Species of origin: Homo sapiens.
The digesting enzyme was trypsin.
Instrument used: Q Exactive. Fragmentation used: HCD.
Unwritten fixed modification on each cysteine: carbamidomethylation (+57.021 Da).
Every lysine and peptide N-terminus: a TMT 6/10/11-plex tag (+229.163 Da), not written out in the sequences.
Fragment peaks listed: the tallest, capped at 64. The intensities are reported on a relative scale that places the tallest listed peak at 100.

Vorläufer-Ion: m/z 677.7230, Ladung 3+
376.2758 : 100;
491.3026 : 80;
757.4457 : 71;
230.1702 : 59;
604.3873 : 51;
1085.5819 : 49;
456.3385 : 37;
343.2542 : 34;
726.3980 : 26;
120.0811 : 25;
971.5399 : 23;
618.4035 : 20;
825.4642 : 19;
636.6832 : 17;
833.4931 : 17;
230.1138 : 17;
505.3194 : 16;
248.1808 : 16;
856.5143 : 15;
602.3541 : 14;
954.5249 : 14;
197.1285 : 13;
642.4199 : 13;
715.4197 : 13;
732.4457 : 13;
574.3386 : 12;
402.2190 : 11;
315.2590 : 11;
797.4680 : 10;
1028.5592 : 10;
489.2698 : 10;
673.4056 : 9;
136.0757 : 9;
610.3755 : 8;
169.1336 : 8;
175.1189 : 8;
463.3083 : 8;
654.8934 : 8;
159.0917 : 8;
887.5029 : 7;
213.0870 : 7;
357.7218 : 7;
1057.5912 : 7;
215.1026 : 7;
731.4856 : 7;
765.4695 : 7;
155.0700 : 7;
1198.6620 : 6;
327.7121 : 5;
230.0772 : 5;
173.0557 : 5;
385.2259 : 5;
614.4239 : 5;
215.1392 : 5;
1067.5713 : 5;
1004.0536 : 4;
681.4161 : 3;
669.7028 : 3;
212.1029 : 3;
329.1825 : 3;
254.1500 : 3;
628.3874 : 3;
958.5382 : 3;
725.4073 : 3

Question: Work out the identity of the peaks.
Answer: W immonium at 159.09, int. DG at 173.06, int. LT-H2O at 197.13, int. TQ-H2O at 212.10, int. DV at 215.10, int. LT at 215.14, int. DGG at 230.08, int. TQ at 230.11, intact tag at 230.17, a(1) at 315.26, int. GGLT at 329.18, b(1) at 343.25, y(4)-H2O++ at 357.72, y(1) at 376.28, b(2) at 456.34, y(2) at 491.30, y(3) at 604.39, a(3) at 614.42, b(3) at 642.42, y(4)-NH3 at 715.42, y(4) at 732.45, b(4) at 757.45, y(5) at 833.49, b(5) at 856.51, b(6) at 971.54, b(7) at 1028.56, a(8) at 1057.59, b(8)-H2O at 1067.57, b(8) at 1085.58, b(9) at 1198.66

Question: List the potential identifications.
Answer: LLWDVDGGLTQIDK - very strong